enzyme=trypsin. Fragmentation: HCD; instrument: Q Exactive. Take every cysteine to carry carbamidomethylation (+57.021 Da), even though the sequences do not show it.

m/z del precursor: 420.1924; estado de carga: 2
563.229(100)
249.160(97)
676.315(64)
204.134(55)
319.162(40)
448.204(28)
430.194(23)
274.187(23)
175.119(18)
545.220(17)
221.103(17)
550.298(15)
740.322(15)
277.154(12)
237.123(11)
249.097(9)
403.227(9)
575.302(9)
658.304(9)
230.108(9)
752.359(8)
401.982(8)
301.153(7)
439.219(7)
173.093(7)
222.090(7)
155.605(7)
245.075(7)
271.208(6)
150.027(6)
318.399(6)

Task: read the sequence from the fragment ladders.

With m/z 420.1924 and charge 2+, the precursor has a neutral mass of 838.370 Da.

y ions in order from the C-terminus, measured from water plus a proton (19.018):
y2 204.134: +185.116 = a gap that may be G + K (this step gives no order)
y3 319.162: +115.028 = perhaps D
y4 448.204: +129.042 = E
y5 563.229: +115.025 = D
y6 676.315: +113.086 = L/I
Remainder from the last y ion to MH+: 163.06 = Y

Partial sequence: YLDE<gap 115.028><gap 185.116>. L is written for L/I.

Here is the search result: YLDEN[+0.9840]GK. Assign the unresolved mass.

N[+0.9840] accounts for the 115.028 gap (calc. 115.027).
GK accounts for the 185.116 gap (calc. 185.116).
The whole peptide comes to 838.371 Da, against 838.370 measured.

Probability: 0.99
Annotated peaks:
204.134 y2
319.162 y3
448.204 y4
563.229 y5
676.315 y6
277.154 b2
301.153 y3-18
430.194 y4-18
545.220 y5-18
658.304 y6-18
249.160 a2
245.075 int(DE)